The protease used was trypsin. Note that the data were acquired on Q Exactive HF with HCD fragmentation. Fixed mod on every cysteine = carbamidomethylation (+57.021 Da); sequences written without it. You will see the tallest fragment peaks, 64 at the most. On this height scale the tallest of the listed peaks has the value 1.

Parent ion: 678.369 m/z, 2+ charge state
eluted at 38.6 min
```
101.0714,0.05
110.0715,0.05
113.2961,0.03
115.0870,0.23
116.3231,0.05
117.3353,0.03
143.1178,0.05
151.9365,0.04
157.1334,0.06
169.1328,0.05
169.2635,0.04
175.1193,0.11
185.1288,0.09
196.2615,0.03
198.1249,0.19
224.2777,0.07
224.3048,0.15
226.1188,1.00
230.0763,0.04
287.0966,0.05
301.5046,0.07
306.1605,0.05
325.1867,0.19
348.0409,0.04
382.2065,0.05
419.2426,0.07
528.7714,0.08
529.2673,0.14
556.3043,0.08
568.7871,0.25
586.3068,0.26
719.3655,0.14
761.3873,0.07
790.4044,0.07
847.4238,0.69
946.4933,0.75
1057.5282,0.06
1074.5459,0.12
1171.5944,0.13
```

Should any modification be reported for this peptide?
Nope.

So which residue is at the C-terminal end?
R = arginine.

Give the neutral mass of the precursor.
The calculation (m/z − 1.00728) × 2 returns 1354.723 Da.

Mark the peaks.
  175.12 y1
  306.16 y2
  419.24 y3
  556.30 y4
  719.37 y5
  790.40 y6
  847.42 y7
  946.49 y8
  1074.55 y9
  1171.59 y10
  586.31 y10 2+
  185.13 b2
  1057.53 y9-NH3
  529.27 y9-NH3 2+
  157.13 a2
  198.12 int PQ-CO
  226.12 int PQ
  325.19 int PQV
  382.21 int PQVG
  101.07 Q immonium
  110.07 H immonium

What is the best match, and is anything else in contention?
LAPQVGAYHLMR [very high]